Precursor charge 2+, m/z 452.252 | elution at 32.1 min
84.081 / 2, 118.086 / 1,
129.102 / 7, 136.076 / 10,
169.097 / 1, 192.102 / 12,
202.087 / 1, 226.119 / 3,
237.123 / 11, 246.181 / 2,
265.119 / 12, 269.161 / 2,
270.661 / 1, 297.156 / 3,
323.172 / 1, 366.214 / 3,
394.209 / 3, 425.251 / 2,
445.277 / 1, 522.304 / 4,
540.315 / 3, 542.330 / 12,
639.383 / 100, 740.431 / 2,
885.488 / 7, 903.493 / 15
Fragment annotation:
118.086: y(1) +V
246.181: y(2) +K
445.277: y(5) +AGA
542.330: y(6) +P
639.383: y(7) +P
740.431: y(8) +T
265.119: b(2) +YT
237.123: a(2)
903.493: precursor
169.097: int PA
226.119: int PAG
297.156: int PAGA
323.172: int PPAG
394.209: int PPAGA
425.251: int PAGAK
522.304: int PPAGAK
84.081: K-NH3 immonium
136.076: Y immonium
Sequence: YTPPAGAKV 99%
Mods: none
Chemical formula: C42H66N10O12
Share of listed intensity explained: 84%
Backbone bonds with an ion: 6 of 8
From protein: Proteasome adapter and scaffold protein ECM29 (ECPAS, Q5VYK3)
Precursor neutral mass: 902.489 Da
Order taken from the database: A5-A7

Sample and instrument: Taxonomy: Homo sapiens. Recorded for this sample: run type: fraction series; strain: SK-N-MC expressing HLA-A*02:01; material: cells; health: Ewing sarcoma; treatment: untreated; extract: HLA class I peptides (bb7.2 immunoprecipitation); fraction: 1. Digestion: none; peptides measured without protease treatment. Data were collected on Orbitrap Fusion.